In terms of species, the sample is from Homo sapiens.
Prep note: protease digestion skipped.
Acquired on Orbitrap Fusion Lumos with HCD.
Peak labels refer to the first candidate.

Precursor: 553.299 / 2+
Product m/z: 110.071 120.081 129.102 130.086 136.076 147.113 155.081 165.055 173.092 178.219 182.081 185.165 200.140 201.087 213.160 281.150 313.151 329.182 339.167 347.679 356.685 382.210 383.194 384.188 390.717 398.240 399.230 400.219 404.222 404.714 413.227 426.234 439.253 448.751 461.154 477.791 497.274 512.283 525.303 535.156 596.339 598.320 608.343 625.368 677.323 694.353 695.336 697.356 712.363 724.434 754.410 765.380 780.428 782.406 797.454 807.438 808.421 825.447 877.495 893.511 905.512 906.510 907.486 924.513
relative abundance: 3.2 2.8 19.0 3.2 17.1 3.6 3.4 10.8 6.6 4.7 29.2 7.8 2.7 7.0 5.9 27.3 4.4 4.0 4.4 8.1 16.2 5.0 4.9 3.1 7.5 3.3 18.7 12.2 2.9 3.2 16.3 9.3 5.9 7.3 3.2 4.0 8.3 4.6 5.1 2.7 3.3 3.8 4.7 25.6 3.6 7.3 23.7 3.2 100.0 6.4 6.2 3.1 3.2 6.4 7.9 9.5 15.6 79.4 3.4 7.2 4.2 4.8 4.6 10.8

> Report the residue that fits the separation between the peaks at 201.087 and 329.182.
Gap 128.095: lysine (K), residue mass 128.095.

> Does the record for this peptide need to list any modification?
No modifications to list.

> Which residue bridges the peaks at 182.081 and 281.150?
Measured gap 99.069 versus residue mass 99.068: a match to valine (V).

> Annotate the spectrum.
  182.081 y1 +Y
  281.150 y2 +V
  905.512 y8
  201.087 b2 +AE
  329.182 b3 +K
  400.219 b4 +A
  497.274 b5 +P
  598.320 b6 +T
  712.363 b7 +N
  356.685 b7²⁺
  825.447 b8 +I
  413.227 b8²⁺
  924.513 b9 +V
  382.210 b4-H2O
  383.194 b4-NH3
  694.353 b7-H2O
  695.336 b7-NH3
  347.679 b7-H2O²⁺
  807.438 b8-H2O
  808.421 b8-NH3
  404.222 b8-H2O²⁺
  404.714 b8-NH3²⁺
  906.510 b9-H2O
  907.486 b9-NH3
  173.092 a2
  797.454 a8
  185.165 int. IV-CO
  200.140 int. KA
  213.160 int. IV
  313.151 int. PTN
  384.188 int. APTN
  398.240 int. KAPT
  426.234 int. EKAP
  525.303 int. PTNIV
  136.076 immonium Y

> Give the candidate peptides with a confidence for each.
AEKAPTNIVY
How sure: 0.99
Runners-up: -

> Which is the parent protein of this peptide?
Replication protein A 32 kDa subunit (RPA2, P15927), residues 83 to 92.

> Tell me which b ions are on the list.
b2, b3, b4, b5, b6, b7, b8 and b9.

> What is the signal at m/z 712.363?
m/z 712.363 represents b7, namely the first 7 residues (AEKAPTN), charge 1+.